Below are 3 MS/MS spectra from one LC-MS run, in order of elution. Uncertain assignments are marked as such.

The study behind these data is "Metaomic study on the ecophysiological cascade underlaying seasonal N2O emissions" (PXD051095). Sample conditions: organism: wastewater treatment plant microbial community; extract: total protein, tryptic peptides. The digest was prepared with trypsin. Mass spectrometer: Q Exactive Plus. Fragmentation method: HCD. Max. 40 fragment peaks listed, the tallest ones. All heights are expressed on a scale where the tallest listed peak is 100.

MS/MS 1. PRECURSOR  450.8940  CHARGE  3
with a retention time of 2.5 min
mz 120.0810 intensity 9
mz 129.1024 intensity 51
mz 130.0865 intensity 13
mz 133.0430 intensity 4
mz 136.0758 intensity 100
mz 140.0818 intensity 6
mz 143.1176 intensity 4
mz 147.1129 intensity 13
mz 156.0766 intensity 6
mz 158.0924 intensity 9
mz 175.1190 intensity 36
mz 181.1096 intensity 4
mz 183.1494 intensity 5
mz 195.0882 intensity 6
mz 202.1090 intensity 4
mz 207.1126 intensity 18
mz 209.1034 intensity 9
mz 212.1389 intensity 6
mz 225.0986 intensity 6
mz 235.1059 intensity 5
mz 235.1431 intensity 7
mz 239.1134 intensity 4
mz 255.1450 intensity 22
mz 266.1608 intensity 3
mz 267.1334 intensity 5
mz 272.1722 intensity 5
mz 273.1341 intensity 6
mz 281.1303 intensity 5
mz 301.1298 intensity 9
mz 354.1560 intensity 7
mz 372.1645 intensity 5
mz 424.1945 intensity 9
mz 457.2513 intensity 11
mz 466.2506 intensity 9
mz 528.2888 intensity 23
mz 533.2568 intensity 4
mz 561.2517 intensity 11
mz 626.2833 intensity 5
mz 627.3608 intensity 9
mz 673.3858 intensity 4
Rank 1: HSQAHYVAGGAPR
How sure: very high, 99%
Marked peaks: y(1) at 175.12, y(2) at 272.17, y(5) at 457.25, y(6) at 528.29, y(7) at 627.36, b(2) at 225.10, b(4) at 424.19, b(5) at 561.25, b(5)²⁺ at 281.13, y(1)-NH3 at 158.09, y(2)-NH3 at 255.15, a(5) at 533.26, internal-AH-CO at 181.11, internal-AH at 209.10, internal-HY-CO at 273.13, internal-HY at 301.13, internal-AHY at 372.16, Y immonium at 136.08

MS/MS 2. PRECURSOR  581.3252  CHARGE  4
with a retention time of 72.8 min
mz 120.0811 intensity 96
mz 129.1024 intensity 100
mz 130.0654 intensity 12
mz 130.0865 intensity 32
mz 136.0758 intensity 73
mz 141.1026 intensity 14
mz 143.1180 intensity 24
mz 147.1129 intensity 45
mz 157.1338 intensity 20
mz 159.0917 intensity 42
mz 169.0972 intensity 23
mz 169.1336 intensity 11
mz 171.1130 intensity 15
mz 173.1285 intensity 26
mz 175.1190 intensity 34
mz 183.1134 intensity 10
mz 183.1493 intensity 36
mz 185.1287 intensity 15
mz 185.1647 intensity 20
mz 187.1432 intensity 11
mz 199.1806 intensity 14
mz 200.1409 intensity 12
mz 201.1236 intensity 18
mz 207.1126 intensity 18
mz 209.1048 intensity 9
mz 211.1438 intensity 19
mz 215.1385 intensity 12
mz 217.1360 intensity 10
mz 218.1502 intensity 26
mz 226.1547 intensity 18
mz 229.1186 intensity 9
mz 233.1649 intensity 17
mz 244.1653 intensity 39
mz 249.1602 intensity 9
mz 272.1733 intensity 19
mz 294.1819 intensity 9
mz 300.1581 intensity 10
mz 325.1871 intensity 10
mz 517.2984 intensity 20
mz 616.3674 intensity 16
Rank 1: no confident match

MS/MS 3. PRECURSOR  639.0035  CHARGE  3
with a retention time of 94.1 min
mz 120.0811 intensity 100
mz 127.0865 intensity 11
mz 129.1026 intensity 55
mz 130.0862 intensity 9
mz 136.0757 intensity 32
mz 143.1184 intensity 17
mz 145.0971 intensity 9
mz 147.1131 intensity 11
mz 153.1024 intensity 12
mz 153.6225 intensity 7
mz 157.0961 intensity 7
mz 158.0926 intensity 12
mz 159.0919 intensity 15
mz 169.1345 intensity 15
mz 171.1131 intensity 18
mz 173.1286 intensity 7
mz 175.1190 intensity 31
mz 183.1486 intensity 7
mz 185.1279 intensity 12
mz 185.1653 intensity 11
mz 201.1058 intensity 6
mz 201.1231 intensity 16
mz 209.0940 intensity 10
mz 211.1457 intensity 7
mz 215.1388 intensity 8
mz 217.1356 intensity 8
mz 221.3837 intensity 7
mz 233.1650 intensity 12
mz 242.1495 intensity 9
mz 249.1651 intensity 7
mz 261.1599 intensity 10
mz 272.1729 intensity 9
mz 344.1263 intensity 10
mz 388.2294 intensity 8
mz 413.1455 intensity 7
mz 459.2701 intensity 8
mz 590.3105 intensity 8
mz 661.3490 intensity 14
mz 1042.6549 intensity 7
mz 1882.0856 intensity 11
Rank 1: VAAIQAGLPMDSVAMAVNR picked at isotope +1
How sure: high, 90%
Marked peaks: y(1) at 175.12, y(3) at 388.23, y(4) at 459.27, y(5) at 590.31, y(6) at 661.35, b(2) at 171.11, b(3) at 242.15, y(1)-NH3 at 158.09, b(2)-H2O at 153.10, a(2) at 143.12, internal-PMD at 344.13